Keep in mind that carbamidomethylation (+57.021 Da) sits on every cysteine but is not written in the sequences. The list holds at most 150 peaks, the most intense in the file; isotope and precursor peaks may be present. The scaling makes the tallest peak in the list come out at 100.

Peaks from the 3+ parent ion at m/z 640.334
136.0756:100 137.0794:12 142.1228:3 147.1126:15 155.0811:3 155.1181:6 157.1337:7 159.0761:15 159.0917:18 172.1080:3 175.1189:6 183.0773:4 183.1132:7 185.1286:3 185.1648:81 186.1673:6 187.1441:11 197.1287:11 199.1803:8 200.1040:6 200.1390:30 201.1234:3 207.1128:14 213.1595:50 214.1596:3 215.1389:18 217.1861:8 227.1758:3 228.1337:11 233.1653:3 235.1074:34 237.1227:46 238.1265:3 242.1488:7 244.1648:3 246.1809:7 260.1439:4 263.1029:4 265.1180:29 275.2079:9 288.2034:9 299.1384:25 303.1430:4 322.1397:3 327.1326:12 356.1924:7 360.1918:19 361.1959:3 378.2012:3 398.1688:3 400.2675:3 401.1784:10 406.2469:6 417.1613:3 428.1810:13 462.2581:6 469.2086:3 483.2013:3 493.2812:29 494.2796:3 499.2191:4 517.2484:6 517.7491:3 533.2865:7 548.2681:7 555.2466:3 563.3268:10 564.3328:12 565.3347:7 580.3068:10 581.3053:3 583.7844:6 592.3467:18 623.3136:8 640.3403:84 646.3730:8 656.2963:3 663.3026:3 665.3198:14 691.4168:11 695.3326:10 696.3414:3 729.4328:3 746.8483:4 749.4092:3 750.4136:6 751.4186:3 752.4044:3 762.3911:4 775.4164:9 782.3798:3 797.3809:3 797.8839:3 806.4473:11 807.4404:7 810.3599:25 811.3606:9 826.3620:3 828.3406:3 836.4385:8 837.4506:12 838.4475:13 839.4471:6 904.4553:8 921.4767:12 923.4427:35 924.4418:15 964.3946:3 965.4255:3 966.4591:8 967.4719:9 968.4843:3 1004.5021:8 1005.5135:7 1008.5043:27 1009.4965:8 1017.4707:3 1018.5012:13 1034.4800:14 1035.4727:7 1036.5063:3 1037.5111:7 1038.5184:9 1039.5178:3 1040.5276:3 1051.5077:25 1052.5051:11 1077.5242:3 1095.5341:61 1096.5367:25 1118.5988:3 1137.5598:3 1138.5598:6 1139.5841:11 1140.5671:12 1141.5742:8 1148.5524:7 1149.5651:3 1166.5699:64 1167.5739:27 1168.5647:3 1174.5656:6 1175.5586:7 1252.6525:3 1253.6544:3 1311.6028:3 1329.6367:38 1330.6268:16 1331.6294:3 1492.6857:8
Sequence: VLITYYASSDDVVSMKK
Probability: 99%
Theoretical neutral mass: 1917.9758 Da | Matched intensity: 55% | From protein: HlyD family efflux transporter periplasmic adaptor subunit (IGS65_006445, A0AAX1K0S8) | Protein positions: 199-215 | Order not shown by the fragments: V1-L2
Explained peaks:
136.0756  imm Y
137.0794  imm Y 13C
147.1126  y1+
159.0761  internal AS
185.1648  a2+
186.1673  a2+ 13C
187.1441  internal IT-CO
197.1287  internal IT-H2O
199.1803  internal LI-CO
207.1128  internal YA-CO
213.1595  b2+
215.1389  internal IT
227.1758  internal LI
235.1074  internal YA
237.1227  internal TY-CO
238.1265  internal TY-CO 13C
260.1439  internal MK
265.1180  internal TY
275.2079  y2+
299.1384  internal YY-CO
322.1397  internal YAS
327.1326  internal YY
360.1918  internal ITY-H2O
361.1959  internal ITY-H2O 13C
378.2012  internal ITY
398.1688  internal YYA
406.2469  y3+
417.1613  internal SDDV
428.1810  internal TYY
493.2812  y4+
499.2191  internal TYYA
548.2681  y10++
583.7844  y11++
592.3467  y5+
665.3198  y12++
691.4168  y6+
746.8483  y13++
797.3809  y14++
797.8839  y14++ 13C
806.4473  y7+
904.4553  y8-NH3+
921.4767  y8+
1008.5043  y9+
1077.5242  y10-H2O+
1095.5341  y10+
1096.5367  y10+ 13C
1148.5524  y11-H2O+
1149.5651  y11-H2O+ 13C
1166.5699  y11+
1167.5739  y11+ 13C
1329.6367  y12+
1492.6857  y13+
Probable second peptide in the scan: DFNEEIASVEK, 2+, precursor 640.81. Ions: b2+ 263.1029, y4+ 462.2581, y6+ 646.3730, y7+ 775.4164, y9+ 1018.5012

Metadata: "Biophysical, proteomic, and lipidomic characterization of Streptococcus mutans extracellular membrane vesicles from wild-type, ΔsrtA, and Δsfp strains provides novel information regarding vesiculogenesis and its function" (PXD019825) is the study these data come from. The sample was obtained from Streptococcus mutans serotype C. The sample: material: cytoplasmic membrane; medium: Terleckyj defined medium; genotype: srtA deletion. The proteins had been digested by trypsin. Data acquired on Q Exactive HF.